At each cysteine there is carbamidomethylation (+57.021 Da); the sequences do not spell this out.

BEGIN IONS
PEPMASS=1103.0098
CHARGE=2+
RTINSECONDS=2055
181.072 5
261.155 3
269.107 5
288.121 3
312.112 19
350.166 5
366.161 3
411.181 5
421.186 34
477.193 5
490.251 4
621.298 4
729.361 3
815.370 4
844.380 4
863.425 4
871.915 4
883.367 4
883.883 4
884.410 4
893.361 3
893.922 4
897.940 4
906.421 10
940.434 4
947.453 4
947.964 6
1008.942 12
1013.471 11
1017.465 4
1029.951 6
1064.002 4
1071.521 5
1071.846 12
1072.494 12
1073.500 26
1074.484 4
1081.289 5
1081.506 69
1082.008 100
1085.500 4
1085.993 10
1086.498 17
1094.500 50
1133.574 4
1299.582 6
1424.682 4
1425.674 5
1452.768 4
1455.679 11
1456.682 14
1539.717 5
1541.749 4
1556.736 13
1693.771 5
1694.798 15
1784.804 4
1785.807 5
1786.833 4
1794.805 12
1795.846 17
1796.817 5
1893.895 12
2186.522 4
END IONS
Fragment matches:
261.155 → y2
421.186 → y3
621.298 → y5
1299.582 → y10
1455.679 → y12
1556.736 → y13
1693.771 → y14
1794.805 → y15
1893.895 → y16
947.453 → y16^2+
181.072 → b1
312.112 → b2
411.181 → b3
906.421 → b8
1133.574 → b10
1424.682 → b12
1784.804 → b15
1029.951 → b17^2+
1539.717 → y13-NH3
884.410 → b15-NH3^2+
1094.500 → precursor-NH3^2+
1425.674 → b12 isotope
1456.682 → y12 isotope
1785.807 → b15 isotope
Peptide candidates:
#1 (carb)-HMVTHTGVRAYQCSICNK 99%
PTMs: carbamylation on the N-terminus
Explained intensity: 37%
Source protein: Zinc finger and BTB domain-containing protein 20 (ZBTB20, Q9HC78)
Species: Homo sapiens

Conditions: Sample organism: Homo sapiens. Recorded for this sample: strain: U2OS; treatment: hydroxyurea; time: 24 h; extract: His10-SUMO-2 conjugate purification (denaturing). Protease for the digest: trypsin. Fragmented using HCD.